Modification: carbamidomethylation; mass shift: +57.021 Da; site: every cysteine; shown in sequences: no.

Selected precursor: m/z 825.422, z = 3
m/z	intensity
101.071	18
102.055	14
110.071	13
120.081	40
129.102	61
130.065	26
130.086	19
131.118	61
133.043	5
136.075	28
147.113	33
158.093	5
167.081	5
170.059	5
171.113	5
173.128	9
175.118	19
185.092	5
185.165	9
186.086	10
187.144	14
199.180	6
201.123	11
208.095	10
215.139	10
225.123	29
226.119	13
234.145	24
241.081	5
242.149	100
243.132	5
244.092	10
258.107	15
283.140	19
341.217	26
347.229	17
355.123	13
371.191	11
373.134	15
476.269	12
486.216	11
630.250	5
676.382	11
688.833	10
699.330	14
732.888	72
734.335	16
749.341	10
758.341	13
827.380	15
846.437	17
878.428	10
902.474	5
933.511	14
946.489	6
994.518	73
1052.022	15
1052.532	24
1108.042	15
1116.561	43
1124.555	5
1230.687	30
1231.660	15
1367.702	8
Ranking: {"IQEDPSLCGDKPSISAVTVELSK isolated at M+1": 0.90}
Calculated mass: 2472.2418 Da
Intensity explained: 51%
Backbone bonds with an ion: 11 of 22
Species: Homo sapiens
Assignments: imm. Q 101.071; imm. E 102.055; y1-H2O 129.102; y1-NH3 130.086; imm. C(cam) 133.043; y1 147.113; b2-NH3 225.123; y2 234.145; b2 242.149; y3 347.229; int(QED-H2O) 355.123; b3 371.191; int(QED) 373.134; y4 476.269; b4 486.216; int(PSLCGD) 630.250; y6 676.382; y17++ 902.474; y9 933.511; y19++ 994.518; y20++ 1052.022; y20++ isotope 1052.532; y21-NH3++ 1108.042; y21++ 1116.561; y12 1230.687

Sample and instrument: The sample was taken from Homo sapiens. Recorded for this sample: strain: primary erythroid progenitor (CFU-E) cells; material: whole cell lysate; clinical group: healthy donor; treatment: unstimulated, growth factor deprived; method: label-free LC-MS/MS, Q Exactive. Proteins were cut into peptides with trypsin. Fragmentation used: HCD.